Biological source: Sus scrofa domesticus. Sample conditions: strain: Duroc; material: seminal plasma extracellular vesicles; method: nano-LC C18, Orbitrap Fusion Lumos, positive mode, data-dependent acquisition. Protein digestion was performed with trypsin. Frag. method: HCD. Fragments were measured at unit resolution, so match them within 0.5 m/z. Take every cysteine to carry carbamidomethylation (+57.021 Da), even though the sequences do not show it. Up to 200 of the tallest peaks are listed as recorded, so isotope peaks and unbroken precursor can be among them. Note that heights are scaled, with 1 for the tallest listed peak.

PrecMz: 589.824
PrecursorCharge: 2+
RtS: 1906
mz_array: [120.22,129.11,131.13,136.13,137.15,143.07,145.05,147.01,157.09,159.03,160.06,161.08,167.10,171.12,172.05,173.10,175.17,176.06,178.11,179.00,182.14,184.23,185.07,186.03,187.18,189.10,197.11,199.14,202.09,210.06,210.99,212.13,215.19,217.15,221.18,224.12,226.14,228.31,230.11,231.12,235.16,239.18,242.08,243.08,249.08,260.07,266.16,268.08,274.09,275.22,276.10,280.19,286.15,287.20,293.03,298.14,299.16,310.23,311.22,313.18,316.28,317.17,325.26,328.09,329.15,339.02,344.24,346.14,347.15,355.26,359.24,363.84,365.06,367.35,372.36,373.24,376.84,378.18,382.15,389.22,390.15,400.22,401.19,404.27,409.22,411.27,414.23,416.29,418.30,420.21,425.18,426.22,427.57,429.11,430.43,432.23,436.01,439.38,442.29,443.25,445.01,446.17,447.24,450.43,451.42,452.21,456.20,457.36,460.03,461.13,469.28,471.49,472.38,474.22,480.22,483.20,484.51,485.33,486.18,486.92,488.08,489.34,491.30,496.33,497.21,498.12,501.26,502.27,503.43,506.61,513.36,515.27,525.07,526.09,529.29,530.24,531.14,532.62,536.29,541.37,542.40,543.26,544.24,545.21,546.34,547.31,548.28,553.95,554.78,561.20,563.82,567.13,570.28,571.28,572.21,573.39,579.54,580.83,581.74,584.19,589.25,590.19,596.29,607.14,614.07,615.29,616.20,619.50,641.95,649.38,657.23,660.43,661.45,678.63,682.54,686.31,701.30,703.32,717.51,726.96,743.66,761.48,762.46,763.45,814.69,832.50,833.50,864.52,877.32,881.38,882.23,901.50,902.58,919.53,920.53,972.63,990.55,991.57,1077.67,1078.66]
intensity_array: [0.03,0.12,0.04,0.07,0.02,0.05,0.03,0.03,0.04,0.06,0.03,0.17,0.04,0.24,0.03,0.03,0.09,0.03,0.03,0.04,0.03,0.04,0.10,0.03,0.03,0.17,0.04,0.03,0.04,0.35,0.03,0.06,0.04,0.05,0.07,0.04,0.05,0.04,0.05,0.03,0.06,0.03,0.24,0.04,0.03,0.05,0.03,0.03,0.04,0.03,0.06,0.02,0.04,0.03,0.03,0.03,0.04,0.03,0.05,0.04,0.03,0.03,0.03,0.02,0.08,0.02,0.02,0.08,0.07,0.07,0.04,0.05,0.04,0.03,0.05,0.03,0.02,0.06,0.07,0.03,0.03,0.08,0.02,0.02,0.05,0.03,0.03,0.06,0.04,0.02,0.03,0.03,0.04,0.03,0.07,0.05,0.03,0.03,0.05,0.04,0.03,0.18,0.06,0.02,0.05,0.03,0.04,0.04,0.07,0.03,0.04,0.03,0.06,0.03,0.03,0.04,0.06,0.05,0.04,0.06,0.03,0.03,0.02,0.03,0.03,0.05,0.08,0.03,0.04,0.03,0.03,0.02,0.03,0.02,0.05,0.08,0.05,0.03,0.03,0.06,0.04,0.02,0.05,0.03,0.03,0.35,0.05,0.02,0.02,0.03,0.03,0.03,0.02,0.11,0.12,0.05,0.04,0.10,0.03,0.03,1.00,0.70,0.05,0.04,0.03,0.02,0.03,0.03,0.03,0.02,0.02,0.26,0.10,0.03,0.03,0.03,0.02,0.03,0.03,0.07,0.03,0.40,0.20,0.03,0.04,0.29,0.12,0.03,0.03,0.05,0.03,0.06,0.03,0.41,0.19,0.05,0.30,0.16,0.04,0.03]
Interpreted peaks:
- y1, 175.17
- y2, 276.10
- y3, 389.22
- y4, 446.17
- y5, 547.31
- y6, 660.43
- y7, 761.48
- y8, 832.50
- y9, 919.53
- y10, 990.55
- y11, 1077.67
- b2, 189.10
- b3, 260.07
- b4, 347.15
- b5, 418.30
- y1-H2O, 157.09
- y5-H2O, 529.29
- y9-H2O, 901.50
- b2-H2O, 171.12
- b3-H2O, 242.08
- b4-H2O, 329.15
- b5-H2O, 400.22
- b6-H2O, 501.26
- a2, 161.08
- y5-NH3 or y11-H2O²⁺, 530.24
- precursor-H2O²⁺, 580.83
- b5-H2O M+1, 401.19
- y4 M+1, 447.24
- b6-H2O M+1, 502.27
- y5 M+1, 548.28
- y6 M+1, 661.45
- y7 M+1, 762.46
- y8 M+1, 833.50
- y9 M+1, 920.53
- y10 M+1, 991.57
- y11 M+1, 1078.66
Top candidate: TSASATLTGLTR (0.99)
PTMs: none
Monoisotopic mass: 1177.6303 Da
Explained intensity: 37%
Backbone bonds with an ion: 11 of 11
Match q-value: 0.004
Neutral mass: 1177.633 Da
Termini: one end was not made by the enzyme
Order not fixed by the main ion series: none